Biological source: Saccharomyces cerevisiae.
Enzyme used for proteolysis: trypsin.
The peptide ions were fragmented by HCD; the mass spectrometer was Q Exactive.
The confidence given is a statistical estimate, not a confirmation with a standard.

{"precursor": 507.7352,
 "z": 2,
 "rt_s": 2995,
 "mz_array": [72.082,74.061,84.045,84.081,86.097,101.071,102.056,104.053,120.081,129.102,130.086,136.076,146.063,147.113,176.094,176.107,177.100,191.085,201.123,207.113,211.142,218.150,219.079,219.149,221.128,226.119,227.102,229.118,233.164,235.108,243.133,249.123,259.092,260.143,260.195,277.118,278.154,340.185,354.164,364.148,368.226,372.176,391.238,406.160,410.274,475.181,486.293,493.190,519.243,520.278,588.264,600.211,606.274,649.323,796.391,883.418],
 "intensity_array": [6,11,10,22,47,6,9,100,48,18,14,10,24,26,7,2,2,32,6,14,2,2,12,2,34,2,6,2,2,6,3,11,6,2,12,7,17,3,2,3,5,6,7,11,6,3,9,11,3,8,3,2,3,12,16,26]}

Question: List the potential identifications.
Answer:
#1 MSFEELMK (99%)

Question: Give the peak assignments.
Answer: [(84.045, "E-H2O immonium"), (84.081, "K-NH3 immonium"), (86.097, "L/I immonium"), (102.056, "E immonium"), (104.053, "M immonium"), (120.081, "F immonium"), (129.102, "y1-H2O"), (130.086, "y1-NH3"), (147.113, "y1"), (191.085, "a2"), (207.113, "int SF-CO"), (219.079, "b2"), (235.108, "int SF"), (243.133, "int EL"), (249.123, "int FE-CO"), (259.092, "int EE"), (260.143, "y2-H2O"), (277.118, "int FE"), (278.154, "y2"), (354.164, "int EEL-H2O"), (364.148, "int SFE"), (372.176, "int EEL"), (391.238, "y3"), (406.160, "int FEE"), (493.190, "int SFEE"), (519.243, "int FEEL"), (520.278, "y4"), (649.323, "y5"), (796.391, "y6"), (883.418, "y7")]